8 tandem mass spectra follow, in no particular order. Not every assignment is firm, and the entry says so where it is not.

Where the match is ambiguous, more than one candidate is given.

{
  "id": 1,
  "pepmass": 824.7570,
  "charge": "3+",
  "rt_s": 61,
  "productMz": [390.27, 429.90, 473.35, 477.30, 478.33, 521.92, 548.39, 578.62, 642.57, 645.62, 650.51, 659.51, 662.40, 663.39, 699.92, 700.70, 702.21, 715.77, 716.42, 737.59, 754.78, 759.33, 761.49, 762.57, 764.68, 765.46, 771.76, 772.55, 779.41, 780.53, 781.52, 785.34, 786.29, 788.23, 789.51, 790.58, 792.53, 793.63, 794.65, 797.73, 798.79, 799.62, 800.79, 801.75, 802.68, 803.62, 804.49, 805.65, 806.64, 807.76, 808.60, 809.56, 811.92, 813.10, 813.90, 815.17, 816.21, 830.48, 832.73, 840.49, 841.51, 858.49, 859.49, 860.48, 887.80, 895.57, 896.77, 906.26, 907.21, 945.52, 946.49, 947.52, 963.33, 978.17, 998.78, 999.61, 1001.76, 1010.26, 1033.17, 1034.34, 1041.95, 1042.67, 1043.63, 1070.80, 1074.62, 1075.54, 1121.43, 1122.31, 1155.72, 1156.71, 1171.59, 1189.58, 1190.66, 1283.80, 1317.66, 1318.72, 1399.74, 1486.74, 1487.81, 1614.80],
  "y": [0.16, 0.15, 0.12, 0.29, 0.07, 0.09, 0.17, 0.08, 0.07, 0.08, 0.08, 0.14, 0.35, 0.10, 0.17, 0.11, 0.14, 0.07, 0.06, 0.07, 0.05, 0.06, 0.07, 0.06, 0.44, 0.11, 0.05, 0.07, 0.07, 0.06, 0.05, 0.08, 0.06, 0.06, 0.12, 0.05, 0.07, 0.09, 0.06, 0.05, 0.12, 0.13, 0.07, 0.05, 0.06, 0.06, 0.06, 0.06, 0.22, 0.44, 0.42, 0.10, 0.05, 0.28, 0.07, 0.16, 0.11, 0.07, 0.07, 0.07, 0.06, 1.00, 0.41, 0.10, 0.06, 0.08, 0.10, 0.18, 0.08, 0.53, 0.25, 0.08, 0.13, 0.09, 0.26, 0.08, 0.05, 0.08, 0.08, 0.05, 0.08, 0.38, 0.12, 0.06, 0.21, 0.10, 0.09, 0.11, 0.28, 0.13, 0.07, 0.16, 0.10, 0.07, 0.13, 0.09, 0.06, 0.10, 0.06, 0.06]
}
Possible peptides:
1) LVLKPGESAFIGADESPVNASGTGR | 0.99
What each peak is:
390.27 y4
429.90 y9++
473.35 y10++
477.30 y5
478.33 y5 isotope
521.92 b10++
548.39 y6
642.57 b13++
659.51 y14++
662.40 y7
663.39 y7 isotope
699.92 b14++
737.59 b7
761.49 y8
764.68 b15++
789.51 y16++
807.76 b16++
840.49 y9-H2O
858.49 y9
859.49 y9 isotope
895.57 b9
906.26 b18++
945.52 y10
946.49 y10 isotope
963.33 b19++
998.78 b20++
1010.26 y21++
1033.17 b21-H2O++
1042.67 b10
1043.63 b10 isotope
1070.80 b22++
1074.62 y11
1075.54 y11 isotope
1155.72 b11
1156.71 b11 isotope
1189.58 y12
1190.66 y12 isotope
1283.80 b13
1317.66 y14
1318.72 y14 isotope
1614.80 b16

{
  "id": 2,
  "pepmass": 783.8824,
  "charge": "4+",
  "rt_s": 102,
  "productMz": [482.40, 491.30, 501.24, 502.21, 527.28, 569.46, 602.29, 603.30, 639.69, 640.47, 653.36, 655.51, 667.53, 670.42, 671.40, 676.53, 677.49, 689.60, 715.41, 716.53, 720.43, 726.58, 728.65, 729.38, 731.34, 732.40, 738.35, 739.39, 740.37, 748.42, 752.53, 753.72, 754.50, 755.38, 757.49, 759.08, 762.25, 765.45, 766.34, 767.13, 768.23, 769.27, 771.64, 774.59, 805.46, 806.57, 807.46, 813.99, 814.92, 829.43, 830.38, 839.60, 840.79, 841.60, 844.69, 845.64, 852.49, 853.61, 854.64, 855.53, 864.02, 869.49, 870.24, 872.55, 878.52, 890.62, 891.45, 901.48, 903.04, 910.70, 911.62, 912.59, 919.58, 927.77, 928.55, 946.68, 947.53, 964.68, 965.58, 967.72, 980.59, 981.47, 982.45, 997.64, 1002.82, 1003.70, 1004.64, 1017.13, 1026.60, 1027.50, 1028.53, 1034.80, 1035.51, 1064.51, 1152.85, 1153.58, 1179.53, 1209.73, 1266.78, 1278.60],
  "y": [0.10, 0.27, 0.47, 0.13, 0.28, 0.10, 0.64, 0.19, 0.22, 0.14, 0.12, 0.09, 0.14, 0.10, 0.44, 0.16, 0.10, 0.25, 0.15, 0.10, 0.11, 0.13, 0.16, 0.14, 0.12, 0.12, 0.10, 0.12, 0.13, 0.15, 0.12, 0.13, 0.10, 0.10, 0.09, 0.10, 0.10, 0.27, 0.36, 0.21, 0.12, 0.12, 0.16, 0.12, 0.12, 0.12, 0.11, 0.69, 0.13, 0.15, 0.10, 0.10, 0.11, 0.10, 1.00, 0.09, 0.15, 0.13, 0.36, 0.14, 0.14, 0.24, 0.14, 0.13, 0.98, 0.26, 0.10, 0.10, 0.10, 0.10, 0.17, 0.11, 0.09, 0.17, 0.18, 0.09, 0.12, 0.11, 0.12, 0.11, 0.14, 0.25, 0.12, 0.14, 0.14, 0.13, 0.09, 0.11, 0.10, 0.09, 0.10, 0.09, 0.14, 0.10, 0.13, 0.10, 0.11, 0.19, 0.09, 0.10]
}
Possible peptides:
1) LQDGLPVELVDVVEGLDGC(cam)HSANITPDNR | 0.99
What each peak is:
501.24 y4
502.21 y4 isotope
527.28 b5
602.29 y5
603.30 y5 isotope
671.40 y12++
715.41 y6
813.99 y15++
829.43 y7
830.38 y7 isotope
852.49 b8
878.52 y16++
965.58 b9
1152.85 b22++
1179.53 b11
1209.73 b23++
1278.60 b12

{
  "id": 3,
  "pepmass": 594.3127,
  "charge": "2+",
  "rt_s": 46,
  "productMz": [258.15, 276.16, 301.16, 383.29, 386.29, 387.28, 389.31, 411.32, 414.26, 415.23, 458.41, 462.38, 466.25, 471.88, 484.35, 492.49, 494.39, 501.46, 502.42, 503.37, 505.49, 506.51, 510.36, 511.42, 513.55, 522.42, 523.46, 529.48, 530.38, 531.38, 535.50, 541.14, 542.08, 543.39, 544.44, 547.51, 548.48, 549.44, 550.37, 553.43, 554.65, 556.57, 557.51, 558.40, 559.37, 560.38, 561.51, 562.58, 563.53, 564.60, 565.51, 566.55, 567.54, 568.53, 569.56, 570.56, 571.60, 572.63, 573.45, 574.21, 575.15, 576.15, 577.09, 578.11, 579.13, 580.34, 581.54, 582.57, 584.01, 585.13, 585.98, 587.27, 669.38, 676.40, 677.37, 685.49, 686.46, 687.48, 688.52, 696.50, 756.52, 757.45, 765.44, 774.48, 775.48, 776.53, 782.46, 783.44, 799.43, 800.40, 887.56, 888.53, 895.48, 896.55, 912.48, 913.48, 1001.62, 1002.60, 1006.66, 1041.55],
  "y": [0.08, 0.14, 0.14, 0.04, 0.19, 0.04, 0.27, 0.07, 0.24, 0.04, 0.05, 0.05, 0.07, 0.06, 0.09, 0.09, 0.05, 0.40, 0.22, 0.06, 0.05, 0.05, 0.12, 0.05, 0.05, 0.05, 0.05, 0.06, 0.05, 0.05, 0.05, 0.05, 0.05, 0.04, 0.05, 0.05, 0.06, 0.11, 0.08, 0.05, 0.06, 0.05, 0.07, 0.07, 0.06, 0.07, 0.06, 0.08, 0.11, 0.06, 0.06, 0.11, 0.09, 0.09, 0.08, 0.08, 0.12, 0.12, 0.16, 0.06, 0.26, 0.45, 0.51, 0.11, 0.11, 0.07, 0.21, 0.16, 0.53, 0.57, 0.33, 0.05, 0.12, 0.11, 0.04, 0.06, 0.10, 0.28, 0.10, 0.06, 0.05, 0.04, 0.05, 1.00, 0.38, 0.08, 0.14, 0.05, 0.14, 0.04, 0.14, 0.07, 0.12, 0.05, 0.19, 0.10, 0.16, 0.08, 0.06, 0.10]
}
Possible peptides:
1) GENLSNALIEK | 0.99
What each peak is:
276.16 y2
301.16 b3
386.29 a4
389.31 y3
414.26 b4
415.23 b4 isotope
484.35 y4-H2O or b5-NH3
501.46 y9++
502.42 y4
503.37 y4 isotope
573.45 y5
585.13 prec-H2O++
669.38 b7-NH3
686.46 b7
687.48 y6
688.52 y6 isotope
756.52 y7-H2O
774.48 y7
775.48 y7 isotope
782.46 b8-NH3
783.44 b8-NH3 isotope
799.43 b8
800.40 b8 isotope
887.56 y8
888.53 y8 isotope
895.48 b9-NH3
896.55 b9-NH3 isotope
912.48 b9
913.48 b9 isotope
1001.62 y9
1002.60 y9 isotope
1041.55 b10

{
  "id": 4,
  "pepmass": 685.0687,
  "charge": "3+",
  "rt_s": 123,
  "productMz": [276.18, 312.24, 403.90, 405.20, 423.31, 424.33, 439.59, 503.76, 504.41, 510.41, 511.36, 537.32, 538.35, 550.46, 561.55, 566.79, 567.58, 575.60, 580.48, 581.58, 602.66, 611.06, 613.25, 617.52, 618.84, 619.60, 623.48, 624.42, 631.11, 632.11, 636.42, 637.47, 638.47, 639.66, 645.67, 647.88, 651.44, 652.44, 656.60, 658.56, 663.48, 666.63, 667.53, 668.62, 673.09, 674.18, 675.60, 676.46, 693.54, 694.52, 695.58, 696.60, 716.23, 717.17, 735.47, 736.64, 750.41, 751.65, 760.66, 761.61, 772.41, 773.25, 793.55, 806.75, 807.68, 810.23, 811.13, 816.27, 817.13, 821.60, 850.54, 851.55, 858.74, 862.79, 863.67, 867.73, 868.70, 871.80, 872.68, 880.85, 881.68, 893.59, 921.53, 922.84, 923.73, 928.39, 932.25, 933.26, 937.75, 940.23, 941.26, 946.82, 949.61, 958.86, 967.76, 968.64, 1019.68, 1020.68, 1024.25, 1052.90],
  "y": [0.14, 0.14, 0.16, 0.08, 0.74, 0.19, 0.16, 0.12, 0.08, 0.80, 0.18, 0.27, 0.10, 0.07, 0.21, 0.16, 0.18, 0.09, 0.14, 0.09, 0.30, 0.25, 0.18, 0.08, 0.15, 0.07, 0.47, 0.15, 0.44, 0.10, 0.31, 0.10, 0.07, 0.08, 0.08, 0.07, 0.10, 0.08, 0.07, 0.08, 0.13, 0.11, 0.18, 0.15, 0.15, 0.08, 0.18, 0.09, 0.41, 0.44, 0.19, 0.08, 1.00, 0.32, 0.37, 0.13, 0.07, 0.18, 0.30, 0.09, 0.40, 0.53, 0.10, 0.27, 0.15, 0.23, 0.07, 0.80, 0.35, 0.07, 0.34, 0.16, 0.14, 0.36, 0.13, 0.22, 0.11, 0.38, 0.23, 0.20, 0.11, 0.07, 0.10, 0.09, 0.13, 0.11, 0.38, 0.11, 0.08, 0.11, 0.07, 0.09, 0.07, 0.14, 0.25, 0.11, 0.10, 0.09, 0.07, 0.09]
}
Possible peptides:
1) VVLPELSPALIAGVALSFTR | 0.99
What each peak is:
276.18 y2
312.24 b3 or y5++
423.31 y3
424.33 y3 isotope
510.41 y4
511.36 y4 isotope
602.66 b12++
623.48 y5
624.42 y5 isotope
631.11 b13++
651.44 b6
658.56 y13++
694.52 y6
695.58 y6 isotope
716.23 b15++
772.41 b16++
793.55 y7
816.27 b17++
850.54 y8
851.55 y8 isotope
871.80 y17++
921.53 y9
928.39 y18++
940.23 b19++
1019.68 b10

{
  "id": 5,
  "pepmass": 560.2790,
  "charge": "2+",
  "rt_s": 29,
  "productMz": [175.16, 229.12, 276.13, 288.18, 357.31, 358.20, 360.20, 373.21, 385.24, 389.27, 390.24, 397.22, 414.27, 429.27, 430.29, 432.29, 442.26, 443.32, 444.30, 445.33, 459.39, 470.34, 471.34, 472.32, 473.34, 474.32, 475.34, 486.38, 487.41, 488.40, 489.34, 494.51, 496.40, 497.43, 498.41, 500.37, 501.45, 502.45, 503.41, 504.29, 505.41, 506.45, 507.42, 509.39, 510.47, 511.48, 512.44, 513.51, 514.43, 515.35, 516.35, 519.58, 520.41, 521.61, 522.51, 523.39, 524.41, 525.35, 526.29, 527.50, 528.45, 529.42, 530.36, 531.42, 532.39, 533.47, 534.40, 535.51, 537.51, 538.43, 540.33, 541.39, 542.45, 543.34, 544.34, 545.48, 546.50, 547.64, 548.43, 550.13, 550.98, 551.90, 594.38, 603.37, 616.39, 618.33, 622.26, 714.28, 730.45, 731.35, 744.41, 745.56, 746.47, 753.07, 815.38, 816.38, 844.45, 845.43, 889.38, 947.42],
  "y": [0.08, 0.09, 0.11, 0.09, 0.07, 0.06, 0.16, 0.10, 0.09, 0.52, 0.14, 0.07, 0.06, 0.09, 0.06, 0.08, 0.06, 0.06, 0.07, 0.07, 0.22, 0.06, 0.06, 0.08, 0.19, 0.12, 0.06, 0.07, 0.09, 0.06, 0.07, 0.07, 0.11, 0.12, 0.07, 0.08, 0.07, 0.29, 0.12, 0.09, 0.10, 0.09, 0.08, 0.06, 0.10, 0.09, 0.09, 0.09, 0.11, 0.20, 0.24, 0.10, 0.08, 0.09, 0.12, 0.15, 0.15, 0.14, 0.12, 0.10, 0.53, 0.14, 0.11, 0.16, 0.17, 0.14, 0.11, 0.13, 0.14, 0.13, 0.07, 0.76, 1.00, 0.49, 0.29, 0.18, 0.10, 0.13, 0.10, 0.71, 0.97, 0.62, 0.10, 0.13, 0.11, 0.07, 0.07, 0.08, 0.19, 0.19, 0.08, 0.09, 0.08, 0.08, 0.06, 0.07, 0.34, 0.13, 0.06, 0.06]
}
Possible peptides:
1) M(ox)QNNNITIR | 0.99
What each peak is:
175.16 y1
276.13 b2
288.18 y2
373.21 b3-NH3
389.27 y3
502.45 y4
503.41 y4 isotope
550.98 prec-H2O++
616.39 y5
618.33 b5
714.28 b6-NH3
730.45 y6
731.35 b6
815.38 b7-NH3
844.45 y7
845.43 y7 isotope

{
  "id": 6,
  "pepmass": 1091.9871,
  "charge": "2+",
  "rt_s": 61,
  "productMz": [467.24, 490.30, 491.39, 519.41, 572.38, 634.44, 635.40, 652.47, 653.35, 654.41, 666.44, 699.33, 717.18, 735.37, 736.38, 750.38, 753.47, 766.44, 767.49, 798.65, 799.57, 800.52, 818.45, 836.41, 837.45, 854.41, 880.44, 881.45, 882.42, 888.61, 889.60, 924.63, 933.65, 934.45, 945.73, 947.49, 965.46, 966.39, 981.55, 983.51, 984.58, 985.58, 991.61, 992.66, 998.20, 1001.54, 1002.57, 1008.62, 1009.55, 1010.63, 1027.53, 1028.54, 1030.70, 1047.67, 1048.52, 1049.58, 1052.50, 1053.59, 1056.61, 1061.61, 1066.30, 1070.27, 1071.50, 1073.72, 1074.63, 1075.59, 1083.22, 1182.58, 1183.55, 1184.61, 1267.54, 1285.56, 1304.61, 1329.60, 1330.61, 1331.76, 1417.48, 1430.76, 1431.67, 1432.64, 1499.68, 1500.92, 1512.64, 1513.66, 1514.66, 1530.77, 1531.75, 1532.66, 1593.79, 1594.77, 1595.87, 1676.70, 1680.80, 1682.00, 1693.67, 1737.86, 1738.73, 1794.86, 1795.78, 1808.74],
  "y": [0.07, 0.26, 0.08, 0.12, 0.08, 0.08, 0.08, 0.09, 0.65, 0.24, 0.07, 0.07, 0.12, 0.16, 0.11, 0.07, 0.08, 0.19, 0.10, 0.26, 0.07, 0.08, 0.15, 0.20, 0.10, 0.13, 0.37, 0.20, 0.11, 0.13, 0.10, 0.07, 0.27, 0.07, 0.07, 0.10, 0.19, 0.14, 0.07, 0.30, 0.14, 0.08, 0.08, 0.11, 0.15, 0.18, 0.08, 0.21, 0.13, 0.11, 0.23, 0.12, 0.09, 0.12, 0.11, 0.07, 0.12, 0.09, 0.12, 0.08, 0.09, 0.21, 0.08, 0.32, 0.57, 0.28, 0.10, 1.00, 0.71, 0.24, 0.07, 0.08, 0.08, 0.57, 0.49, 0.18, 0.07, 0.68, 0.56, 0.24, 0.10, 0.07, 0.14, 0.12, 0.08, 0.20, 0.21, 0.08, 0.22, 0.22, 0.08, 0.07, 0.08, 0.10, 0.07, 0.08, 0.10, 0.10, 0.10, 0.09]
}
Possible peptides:
1) STEAGGSYTFSSQNIYDEVK | 0.99
What each peak is:
490.30 y4
491.39 y4 isotope
635.40 y5-H2O
653.35 y5
654.41 y5 isotope
735.37 b8-H2O
753.47 b8
766.44 y6
767.49 y6 isotope
836.41 b9-H2O
837.45 b9-H2O isotope
854.41 b9
880.44 y7
881.45 y7 isotope
924.63 y17-H2O++
933.65 y17++
983.51 b10-H2O
984.58 b10-H2O isotope
998.20 y18++
1001.54 b10
1002.57 b10 isotope
1008.62 y8
1009.55 y8 isotope
1083.22 prec-H2O++
1182.58 y10
1183.55 y10 isotope
1285.56 b13-H2O
1329.60 y11
1330.61 y11 isotope
1417.48 b14
1430.76 y12
1431.67 y12 isotope
1512.64 b15-H2O
1530.77 b15
1531.75 b15 isotope
1593.79 y13
1594.77 y13 isotope
1676.70 b16-NH3
1680.80 y14
1693.67 b16
1737.86 y15
1738.73 y15 isotope
1794.86 y16
1795.78 y16 isotope
1808.74 b17

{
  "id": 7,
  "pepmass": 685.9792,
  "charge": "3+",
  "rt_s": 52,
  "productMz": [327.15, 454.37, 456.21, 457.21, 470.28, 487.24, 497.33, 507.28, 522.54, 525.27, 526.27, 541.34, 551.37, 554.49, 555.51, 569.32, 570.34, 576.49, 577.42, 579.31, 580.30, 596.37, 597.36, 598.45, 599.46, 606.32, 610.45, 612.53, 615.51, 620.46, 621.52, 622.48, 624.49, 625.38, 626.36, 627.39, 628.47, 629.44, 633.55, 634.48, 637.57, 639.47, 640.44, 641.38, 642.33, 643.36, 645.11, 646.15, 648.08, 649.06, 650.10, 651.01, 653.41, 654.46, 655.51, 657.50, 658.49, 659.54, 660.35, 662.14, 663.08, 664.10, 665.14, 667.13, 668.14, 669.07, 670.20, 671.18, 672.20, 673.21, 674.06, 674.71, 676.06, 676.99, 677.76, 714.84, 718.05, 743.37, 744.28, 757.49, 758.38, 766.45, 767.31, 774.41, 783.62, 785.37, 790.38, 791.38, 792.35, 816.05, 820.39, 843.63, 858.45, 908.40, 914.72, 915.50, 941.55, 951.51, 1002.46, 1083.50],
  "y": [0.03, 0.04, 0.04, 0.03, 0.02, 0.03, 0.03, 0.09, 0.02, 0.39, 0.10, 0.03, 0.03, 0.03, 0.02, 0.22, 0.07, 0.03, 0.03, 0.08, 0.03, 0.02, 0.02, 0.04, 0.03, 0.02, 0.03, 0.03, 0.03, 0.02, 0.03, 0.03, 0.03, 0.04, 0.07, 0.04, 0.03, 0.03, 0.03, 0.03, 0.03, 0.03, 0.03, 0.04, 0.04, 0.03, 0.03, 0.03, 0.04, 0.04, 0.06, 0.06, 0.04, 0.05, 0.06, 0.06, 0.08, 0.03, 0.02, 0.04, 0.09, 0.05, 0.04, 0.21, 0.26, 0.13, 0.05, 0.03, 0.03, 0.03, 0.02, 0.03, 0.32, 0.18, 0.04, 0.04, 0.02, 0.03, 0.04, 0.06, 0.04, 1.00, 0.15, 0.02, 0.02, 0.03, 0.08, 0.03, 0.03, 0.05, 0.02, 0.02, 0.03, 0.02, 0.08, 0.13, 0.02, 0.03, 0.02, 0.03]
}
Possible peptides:
1) AGVPTVPGSDGPLGDDM(ox)NANR | 0.55
2) AGVPTVP(ox)GSDGPLGDDMNANR | 0.10
What each peak is (top candidate):
507.28 b6-H2O
525.27 b6
526.27 b6 isotope
766.45 b9 or y15++
908.40 y8
914.72 y18++

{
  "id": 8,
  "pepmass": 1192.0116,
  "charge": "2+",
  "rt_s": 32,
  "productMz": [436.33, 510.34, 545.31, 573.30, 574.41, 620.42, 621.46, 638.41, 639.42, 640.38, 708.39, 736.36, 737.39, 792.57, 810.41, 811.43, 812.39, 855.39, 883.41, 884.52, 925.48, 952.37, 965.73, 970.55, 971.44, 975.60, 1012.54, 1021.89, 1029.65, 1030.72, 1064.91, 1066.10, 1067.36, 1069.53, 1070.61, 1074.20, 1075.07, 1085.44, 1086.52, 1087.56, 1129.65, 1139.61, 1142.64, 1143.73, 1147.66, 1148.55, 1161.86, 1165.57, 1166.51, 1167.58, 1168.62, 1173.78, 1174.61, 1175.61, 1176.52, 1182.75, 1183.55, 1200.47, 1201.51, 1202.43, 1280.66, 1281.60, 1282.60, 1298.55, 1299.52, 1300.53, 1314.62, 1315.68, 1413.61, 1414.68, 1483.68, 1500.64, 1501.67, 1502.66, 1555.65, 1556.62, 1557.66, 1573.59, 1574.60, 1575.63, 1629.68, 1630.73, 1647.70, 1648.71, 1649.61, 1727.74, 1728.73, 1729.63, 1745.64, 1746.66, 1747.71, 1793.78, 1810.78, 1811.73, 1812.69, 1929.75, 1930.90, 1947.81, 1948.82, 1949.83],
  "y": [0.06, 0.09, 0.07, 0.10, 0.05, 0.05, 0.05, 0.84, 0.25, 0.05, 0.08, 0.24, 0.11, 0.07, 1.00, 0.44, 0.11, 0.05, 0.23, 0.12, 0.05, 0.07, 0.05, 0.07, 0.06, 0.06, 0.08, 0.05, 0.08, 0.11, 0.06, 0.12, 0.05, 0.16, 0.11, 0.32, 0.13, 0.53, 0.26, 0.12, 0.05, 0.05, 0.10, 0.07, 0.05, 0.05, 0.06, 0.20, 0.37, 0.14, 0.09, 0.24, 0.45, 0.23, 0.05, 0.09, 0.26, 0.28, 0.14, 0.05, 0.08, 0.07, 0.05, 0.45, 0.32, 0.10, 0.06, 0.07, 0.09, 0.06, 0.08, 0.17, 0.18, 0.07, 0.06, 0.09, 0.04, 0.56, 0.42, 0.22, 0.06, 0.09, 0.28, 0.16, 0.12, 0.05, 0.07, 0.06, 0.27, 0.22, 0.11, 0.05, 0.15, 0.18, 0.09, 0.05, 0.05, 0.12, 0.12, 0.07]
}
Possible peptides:
1) VHAQHYFSDDNGSDGDKTYAR | 0.99
What each peak is:
436.33 b4
510.34 y4
545.31 a5
573.30 b5
620.42 y5-H2O
638.41 y5
639.42 y5 isotope
708.39 a6
736.36 b6
737.39 b6 isotope
810.41 y7
811.43 y7 isotope
855.39 a7
883.41 b7
884.52 b7 isotope
925.48 y8
952.37 b8-H2O
970.55 b8
971.44 b8 isotope
1012.54 y9
1064.91 y19-H2O++
1067.36 b9-H2O
1069.53 y10
1070.61 y10 isotope
1074.20 y19++
1085.44 b9
1086.52 b9 isotope
1142.64 y20++
1165.57 y11-H2O
1166.51 y11-NH3
1167.58 y11-NH3 isotope
1183.55 y11
1200.47 b10
1201.51 b10 isotope
1280.66 y12-H2O
1298.55 y12
1299.52 y12 isotope
1314.62 b11
1413.61 y13
1414.68 y13 isotope
1483.68 y14-NH3
1500.64 y14
1501.67 y14 isotope
1555.65 b14-H2O
1556.62 b14-NH3
1557.66 b14-NH3 isotope
1573.59 b14
1574.60 b14 isotope
1629.68 y15-H2O
1630.73 b15
1647.70 y15
1648.71 y15 isotope
1727.74 b16-H2O
1728.73 b16-NH3
1729.63 b16-NH3 isotope
1745.64 b16
1746.66 b16 isotope
1793.78 y16-NH3
1810.78 y16
1811.73 y16 isotope
1929.75 y17-H2O
1930.90 y17-H2O isotope
1947.81 y17
1948.82 y17 isotope

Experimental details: The protein sample was treated with trypsin for digestion. These spectra were measured on LTQ Orbitrap Velos. Fragment tolerance: 0.5 m/z.